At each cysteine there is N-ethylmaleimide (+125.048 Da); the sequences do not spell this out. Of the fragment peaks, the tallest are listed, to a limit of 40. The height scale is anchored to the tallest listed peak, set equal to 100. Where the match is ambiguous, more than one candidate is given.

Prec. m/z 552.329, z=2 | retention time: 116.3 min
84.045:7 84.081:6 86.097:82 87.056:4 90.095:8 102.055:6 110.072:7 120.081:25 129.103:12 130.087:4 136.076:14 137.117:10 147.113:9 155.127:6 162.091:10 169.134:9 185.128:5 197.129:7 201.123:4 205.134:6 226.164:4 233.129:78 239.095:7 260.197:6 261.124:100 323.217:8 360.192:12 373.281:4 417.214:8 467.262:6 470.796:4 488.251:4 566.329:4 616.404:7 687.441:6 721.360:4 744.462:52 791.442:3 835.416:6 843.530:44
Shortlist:
1) [+26.0157]-YAVGAAATILK (fairly high)
Monoisotopic mass: 1102.6386 Da; Intensity explained: 75%; Backbone bonds with an ion: 7 of 10; From protein: T-complex protein 1 subunit theta (CCT8, Q7K3J0); Precursor neutral mass: 1102.643 Da
Matched peaks:
- imm(K-NH3), 84.081
- imm(L/I), 86.097
- y1-H2O, 129.103
- y1-NH3, 130.087
- imm(Y), 136.076
- y1, 147.113
- a1, 162.091
- a2, 233.129
- y2, 260.197
- b2, 261.124
- b3, 360.192
- y3, 373.281
- b4, 417.214
- b5, 488.251
- y6, 616.404
- y7, 687.441
- y8, 744.462
- y9, 843.530

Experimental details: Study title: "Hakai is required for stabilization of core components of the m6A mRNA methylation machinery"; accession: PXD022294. Biological source: Drosophila melanogaster. Digest: trypsin. Fragmentation: HCD; instrument: Q Exactive Plus.